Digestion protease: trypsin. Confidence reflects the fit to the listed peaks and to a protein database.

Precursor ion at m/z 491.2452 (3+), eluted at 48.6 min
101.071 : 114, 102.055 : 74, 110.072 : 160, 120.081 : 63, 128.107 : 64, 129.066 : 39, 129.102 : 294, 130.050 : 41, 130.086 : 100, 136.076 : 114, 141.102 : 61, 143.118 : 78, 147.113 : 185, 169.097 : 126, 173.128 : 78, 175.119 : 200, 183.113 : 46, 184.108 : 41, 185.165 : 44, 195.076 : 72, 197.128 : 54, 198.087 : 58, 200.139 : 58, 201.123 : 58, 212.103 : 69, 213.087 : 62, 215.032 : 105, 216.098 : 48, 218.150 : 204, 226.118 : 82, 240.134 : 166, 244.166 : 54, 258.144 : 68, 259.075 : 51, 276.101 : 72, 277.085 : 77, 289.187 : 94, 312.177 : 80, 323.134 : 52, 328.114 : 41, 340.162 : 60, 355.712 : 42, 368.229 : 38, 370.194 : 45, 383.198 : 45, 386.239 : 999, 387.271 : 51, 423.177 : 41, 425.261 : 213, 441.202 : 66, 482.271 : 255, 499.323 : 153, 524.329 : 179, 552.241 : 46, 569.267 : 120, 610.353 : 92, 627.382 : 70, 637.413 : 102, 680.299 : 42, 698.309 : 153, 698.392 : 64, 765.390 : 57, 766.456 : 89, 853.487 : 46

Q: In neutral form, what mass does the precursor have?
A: 1470.714 Da, i.e. (m/z − 1.00728) × 3.

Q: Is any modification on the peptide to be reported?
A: Yes, the peptide is modified: oxidation on M8.

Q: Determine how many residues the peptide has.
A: 14 residues.

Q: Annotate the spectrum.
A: 386.239 is y4; 129.102 is y1-H2O; 218.150 is y2; 147.113 is y1; 240.134 is PAA internal; 499.323 is y5; 698.309 is b7; 169.097 is PA internal; 569.267 is b6; 101.071 is imm(Q); 130.086 is y1-NH3; 289.187 is y3; 610.353 is y6-NH3; 226.118 is PQ internal; 277.085 is EM[+15.9949] internal; 102.055 is imm(E); 276.101 is M[+15.9949]Q internal; 195.076 is b2-NH3; 627.382 is y6; 212.103 is b2; 141.102 is PA-CO internal; 340.162 is b3; 200.139 is y2-H2O; 201.123 is y2-NH3; 323.134 is b3-NH3; 259.075 is EM[+15.9949]-H2O internal; 552.241 is b6-NH3; 680.299 is b7-H2O; 184.108 is a2; 129.066 is GA internal; 368.229 is y4-H2O

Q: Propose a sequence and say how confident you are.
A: NPQTGAEM[+15.9949]QIPAAK
Assignment confidence: 99%